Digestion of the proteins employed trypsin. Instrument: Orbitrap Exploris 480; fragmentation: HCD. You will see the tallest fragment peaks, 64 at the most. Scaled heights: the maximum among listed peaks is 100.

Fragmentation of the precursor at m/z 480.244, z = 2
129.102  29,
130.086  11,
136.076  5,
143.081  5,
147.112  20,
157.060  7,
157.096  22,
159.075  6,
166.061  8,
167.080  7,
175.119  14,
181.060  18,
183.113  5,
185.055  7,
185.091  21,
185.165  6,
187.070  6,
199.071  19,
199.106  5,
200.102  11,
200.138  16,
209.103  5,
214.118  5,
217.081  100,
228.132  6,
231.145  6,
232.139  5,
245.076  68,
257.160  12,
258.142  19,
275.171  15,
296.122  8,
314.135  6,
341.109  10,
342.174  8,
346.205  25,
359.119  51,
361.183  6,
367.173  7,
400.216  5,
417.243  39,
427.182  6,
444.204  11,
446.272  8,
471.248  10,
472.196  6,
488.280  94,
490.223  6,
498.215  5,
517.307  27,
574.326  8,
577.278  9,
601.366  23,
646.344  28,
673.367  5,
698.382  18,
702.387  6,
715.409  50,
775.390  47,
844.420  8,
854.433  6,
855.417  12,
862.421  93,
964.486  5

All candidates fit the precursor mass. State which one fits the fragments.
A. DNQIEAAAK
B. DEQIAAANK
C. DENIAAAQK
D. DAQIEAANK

C, i.e. DENIAAAQK.

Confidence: confident
Labelled peaks: 217.081 [a2]; 488.280 [y5]; 245.076 [b2]; 359.119 [b3]; 715.409 [y7]; 417.243 [y4]; 129.102 [y1-H2O]; 346.205 [y3]; 601.366 [y6]; 147.112 [y1]; 258.142 [y2-NH3]; 698.382 [y7-NH3]; 200.138 [int NI-CO]; 275.171 [y2]; 257.160 [y2-H2O]; 130.086 [y1-NH3]; 444.204 [a4]; 200.102 [int AQ]; 471.248 [y5-NH3]; 341.109 [b3-H2O]; 342.174 [int AAAQ]; 472.196 [b4]; 228.132 [int NI]; 400.216 [y4-NH3]; 214.118 [int AAA]; 143.081 [int AA]